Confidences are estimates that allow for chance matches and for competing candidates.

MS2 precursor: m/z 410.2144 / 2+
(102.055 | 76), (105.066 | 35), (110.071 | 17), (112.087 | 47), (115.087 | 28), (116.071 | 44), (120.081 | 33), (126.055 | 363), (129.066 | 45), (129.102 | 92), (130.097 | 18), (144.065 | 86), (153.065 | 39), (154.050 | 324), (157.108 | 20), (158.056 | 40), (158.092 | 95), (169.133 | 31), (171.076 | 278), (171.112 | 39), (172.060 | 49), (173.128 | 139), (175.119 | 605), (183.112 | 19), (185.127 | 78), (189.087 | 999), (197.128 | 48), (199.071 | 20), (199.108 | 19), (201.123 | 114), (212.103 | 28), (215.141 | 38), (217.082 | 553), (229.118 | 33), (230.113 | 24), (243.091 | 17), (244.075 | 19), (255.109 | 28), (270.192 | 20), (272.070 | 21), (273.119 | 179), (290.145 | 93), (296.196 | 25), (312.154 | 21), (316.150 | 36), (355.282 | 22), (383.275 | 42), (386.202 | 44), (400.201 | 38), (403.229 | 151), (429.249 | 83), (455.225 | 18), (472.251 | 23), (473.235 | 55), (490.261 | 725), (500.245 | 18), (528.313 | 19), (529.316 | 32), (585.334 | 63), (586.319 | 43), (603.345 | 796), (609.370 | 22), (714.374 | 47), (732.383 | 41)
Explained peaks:
- y1 +R, 175.119
- y2 +D, 290.145
- y3 +L, 403.229
- y4 +S, 490.261
- y5 +L, 603.345
- y6 +E, 732.383
- b2 +SE, 217.082
- y1-H2O, 157.108
- y1-NH3, 158.092
- y2-NH3, 273.119
- y3-NH3, 386.202
- y4-H2O, 472.251
- y4-NH3, 473.235
- y5-H2O, 585.334
- y5-NH3, 586.319
- y6-H2O, 714.374
- b2-H2O, 199.071
- b3-H2O, 312.154
- a2, 189.087
- int. LS-CO, 173.128
- int. LS-H2O, 183.112
- int. LS, 201.123
- int. LD, 229.118
- int. SLD, 316.150
- immonium E, 102.055
- immonium R-NH3, 112.087
Top hit: SELSLDR
Estimated confidence: 0.99
Other contenders: none
PTMs: none | Elemental formula: C33H58N10O14 | Calculated mass: 818.4134 Da | Precursor error: +1.0 ppm | Matched intensity: 69% | Backbone bonds with an ion: 6 of 6 | Protein: DNA-directed RNA polymerase I subunit RPA1 (POLR1A, O95602) | Residues: 1185-1191 | Residues whose order the peaks leave open: none

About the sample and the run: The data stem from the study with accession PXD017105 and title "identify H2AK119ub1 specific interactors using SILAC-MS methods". The sample under study is from Homo sapiens. SILAC-labelled 293T nuclear extract; pull-down with biotinylated H2A or H2AK119ub1 mononucleosomes on streptavidin beads; light and heavy eluates combined, in-gel digested; nano-LC-MS/MS on Easy nLC 1000 with Q Exactive. Conditions of this sample: strain: HEK293T; material: nuclear extract pull-down; extract: mononucleosome pull-down, in-gel digest; bait: H2AK119ub1 mononucleosome and unmodified H2A mononucleosome mixed. Protease: trypsin. The measurements used Q Exactive as the mass spectrometer and HCD for fragmentation.